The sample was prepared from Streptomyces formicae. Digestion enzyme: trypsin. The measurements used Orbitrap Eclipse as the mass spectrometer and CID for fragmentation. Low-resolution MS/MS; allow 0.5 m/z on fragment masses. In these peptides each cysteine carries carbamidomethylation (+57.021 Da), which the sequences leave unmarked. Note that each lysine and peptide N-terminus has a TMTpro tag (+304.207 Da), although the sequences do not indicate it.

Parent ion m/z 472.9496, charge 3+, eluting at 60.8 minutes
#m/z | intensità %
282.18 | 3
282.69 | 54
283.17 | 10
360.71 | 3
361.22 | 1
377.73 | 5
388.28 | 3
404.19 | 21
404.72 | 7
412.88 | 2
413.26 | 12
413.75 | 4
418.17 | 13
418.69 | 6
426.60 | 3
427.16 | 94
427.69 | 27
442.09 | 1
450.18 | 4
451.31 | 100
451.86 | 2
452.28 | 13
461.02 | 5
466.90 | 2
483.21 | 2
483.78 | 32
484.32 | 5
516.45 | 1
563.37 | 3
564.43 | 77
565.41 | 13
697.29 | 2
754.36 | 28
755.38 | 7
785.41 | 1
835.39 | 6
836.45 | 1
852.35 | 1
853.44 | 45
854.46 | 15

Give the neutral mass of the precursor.
1415.827 Da, which is the difference m/z − 1.00728 multiplied by 3.

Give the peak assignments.
- y2 2+, 282.69
- y4 2+, 360.71
- b4 2+, 377.73
- y5 2+ or b5-H2O 2+, 418.17
- b5 2+, 427.16
- y1, 451.31
- b6 2+, 483.78
- y2, 564.43
- y2 M+1, 565.41
- b3, 697.29
- b4, 754.36
- b4 M+1, 755.38
- b5, 853.44
- b5 M+1, 854.46

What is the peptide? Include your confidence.
NYDGVLK (confident, 99%)

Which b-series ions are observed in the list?
b3, b4, b5 and b6.